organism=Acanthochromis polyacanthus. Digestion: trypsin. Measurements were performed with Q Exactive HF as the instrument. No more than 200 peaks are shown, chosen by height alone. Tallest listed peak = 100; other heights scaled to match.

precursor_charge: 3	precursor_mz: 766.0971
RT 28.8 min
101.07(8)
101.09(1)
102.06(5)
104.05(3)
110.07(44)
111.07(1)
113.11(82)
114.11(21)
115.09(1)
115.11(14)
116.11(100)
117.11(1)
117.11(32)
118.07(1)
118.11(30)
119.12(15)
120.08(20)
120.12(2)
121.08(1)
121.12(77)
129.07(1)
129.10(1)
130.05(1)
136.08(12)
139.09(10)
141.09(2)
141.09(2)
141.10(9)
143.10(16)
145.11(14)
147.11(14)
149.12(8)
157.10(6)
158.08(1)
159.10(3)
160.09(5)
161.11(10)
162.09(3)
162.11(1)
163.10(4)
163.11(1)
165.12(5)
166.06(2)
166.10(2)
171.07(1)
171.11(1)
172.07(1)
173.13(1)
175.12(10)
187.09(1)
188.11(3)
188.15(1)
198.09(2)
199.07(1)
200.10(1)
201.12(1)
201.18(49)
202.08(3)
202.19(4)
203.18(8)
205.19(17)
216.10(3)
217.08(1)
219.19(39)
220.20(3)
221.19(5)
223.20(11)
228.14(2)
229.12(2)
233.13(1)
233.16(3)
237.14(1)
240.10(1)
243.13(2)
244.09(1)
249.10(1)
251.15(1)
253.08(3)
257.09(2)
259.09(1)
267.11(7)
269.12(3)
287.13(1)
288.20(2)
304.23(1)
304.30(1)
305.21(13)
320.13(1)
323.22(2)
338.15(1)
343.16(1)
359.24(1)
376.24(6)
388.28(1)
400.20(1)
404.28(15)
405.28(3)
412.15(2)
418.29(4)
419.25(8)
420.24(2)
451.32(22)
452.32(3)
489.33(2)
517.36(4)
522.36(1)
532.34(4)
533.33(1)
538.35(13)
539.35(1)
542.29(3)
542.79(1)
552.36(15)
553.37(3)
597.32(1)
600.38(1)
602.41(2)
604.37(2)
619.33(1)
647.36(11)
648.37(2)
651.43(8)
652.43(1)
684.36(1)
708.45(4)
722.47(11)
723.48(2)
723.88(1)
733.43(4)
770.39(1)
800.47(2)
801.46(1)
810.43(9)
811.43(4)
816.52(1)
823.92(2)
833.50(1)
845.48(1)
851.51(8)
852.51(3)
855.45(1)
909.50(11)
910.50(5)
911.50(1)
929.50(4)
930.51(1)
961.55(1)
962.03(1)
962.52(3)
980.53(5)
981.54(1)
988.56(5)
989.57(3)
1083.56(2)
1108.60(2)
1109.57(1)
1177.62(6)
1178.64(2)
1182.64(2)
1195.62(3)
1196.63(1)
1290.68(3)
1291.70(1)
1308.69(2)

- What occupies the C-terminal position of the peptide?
  K (lysine).

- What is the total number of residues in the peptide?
  Number of residues: 15.

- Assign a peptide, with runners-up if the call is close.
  {"(itraq8)-NIDYVAQSIHEAVTK(itraq8)": "firm, 99%"}

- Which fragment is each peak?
  101.07 is imm Q, 102.06 is imm E, 110.07 is imm H, 111.07 is imm H M+1, 113.11 is reporter ion, 114.11 is reporter ion, 115.11 is reporter ion, 116.11 is reporter ion, 117.11 is reporter ion, 117.11 is reporter ion, 118.11 is reporter ion, 119.12 is reporter ion, 120.12 is reporter ion, 121.12 is reporter ion, 136.08 is imm Y, 269.12 is int. AQS-H2O, 287.13 is int. AQS, 305.21 is tag ion, 320.13 is int. HEA-H2O, 338.15 is int. HEA, 419.25 is b1, 451.32 is y1, 452.32 is y1 M+1, 532.34 is b2, 552.36 is y2, 553.37 is y2 M+1, 647.36 is b3, 648.37 is b3 M+1, 651.43 is y3, 652.43 is y3 M+1, 722.47 is y4, 723.48 is y4 M+1, 810.43 is b4, 811.43 is b4 M+1, 833.50 is y5-H2O, 851.51 is y5, 852.51 is y5 M+1, 909.50 is b5, 910.50 is b5 M+1, 911.50 is b5 M+2, 962.52 is b6-H2O, 980.53 is b6, 981.54 is b6 M+1, 988.56 is y6, 1108.60 is b7, 1177.62 is b8-H2O, 1195.62 is b8, 1196.63 is b8 M+1, 1290.68 is b9-H2O, 1308.69 is b9

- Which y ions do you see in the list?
  y1, y2, y3, y4, y5 and y6.

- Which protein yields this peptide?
  Aspartate aminotransferase (A0A3Q1H9V7), residues 394 to 408.

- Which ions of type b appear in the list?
  b1, b2, b3, b4, b5, b6, b7, b8 and b9.